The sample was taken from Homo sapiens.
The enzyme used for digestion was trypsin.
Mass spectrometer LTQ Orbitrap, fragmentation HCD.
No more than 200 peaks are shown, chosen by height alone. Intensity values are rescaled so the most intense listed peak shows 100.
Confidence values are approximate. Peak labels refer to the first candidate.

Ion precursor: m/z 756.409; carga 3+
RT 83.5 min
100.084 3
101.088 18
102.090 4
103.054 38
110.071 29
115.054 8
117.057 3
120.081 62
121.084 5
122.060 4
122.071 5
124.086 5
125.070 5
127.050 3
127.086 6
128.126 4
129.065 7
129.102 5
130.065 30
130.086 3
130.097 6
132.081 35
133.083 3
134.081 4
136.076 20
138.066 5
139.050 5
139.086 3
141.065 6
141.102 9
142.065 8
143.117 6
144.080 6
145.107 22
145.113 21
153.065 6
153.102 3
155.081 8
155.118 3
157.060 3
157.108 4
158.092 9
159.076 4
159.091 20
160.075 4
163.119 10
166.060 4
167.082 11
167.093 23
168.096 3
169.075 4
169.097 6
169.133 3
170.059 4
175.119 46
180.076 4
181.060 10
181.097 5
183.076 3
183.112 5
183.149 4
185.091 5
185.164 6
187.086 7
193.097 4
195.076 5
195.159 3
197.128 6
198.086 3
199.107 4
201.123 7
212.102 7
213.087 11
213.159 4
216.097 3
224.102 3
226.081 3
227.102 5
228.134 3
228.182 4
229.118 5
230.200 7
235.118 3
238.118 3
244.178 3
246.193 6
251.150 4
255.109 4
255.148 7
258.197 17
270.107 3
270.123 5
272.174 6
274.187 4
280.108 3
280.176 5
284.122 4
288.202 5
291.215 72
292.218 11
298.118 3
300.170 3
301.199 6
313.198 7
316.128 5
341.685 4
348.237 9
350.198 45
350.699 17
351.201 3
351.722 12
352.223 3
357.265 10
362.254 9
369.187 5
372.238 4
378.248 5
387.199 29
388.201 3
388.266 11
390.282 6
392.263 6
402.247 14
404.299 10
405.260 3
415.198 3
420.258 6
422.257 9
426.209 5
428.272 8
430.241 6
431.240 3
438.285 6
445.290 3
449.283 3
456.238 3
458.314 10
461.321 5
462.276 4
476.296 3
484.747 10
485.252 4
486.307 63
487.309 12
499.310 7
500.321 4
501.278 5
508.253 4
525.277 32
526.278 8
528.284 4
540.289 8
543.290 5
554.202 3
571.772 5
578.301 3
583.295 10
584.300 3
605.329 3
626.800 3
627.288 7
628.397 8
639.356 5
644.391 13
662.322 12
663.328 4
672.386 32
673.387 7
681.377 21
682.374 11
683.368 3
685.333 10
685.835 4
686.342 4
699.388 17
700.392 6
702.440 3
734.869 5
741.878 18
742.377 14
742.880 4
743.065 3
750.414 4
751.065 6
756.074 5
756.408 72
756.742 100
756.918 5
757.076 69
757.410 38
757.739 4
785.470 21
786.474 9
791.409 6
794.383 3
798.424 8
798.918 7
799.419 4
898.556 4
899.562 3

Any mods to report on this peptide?
Yes. On the peptide: an iTRAQ 4-plex tag on the N-terminus and propionamide on C9.

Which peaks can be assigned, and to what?
y(1) +R 175.119, y(3) +PD 387.199, y(4) +R 543.290, y(6) +VG 699.388, y(6)^2 350.198, y(8)^2 +PD 456.238, y(9)^2 +G 484.747, y(10)^2 +C(+71.04) 571.772, y(12)^2 +VQ 685.333, y(13)^2 +I 741.878, y(14)^2 +I 798.424, b(1) +(+144.10)-L 258.197, b(2) +V 357.265, b(3) +E 486.307, b(4) +W 672.386, b(5) +I 785.470, b(6) +I 898.556, y(1)-18 157.108, y(1)-17 158.092, y(3)-18 369.187, y(5)-17 583.295, y(6)-18 681.377, y(6)-17^2 341.685, y(11)-18^2 626.800, y(11)-17^2 627.288, a(1) 230.200, a(3) 458.314, a(4) 644.391, precursor-18^3 750.414, precursor^3 756.408, int. GPD 270.107, int. VGR 313.198, int. VEW 415.198, int. GRPD 426.209, int. PDVGR 525.277, int. VEWI 528.284, immonium W 159.091, y(6)^2 isotope 350.699, y(6)^2 2nd isotope 351.201, y(3) isotope 388.201, y(9)^2 isotope 485.252, b(3) isotope 487.309, int. PDVGR isotope 526.278, y(5)-17 isotope 584.300, b(4) isotope 673.387, y(6)-18 isotope 682.374, y(12)^2 isotope 685.835, y(12)^2 2nd isotope 686.342, y(6) isotope 700.392, y(13)^2 isotope 742.377, y(13)^2 2nd isotope 742.880, precursor^3 isotope 756.742, precursor^3 2nd isotope 757.076, precursor^3 3rd isotope 757.410, b(5) isotope 786.474, b(6) isotope 899.562

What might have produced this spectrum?
(+144.10)-LVEWIIVQC(+71.04)GPDVGRPDR
Confidence in the match: 85%
Could also be: none found

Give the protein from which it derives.
Transgelin (TAGLN, Q01995), residues 30 to 47.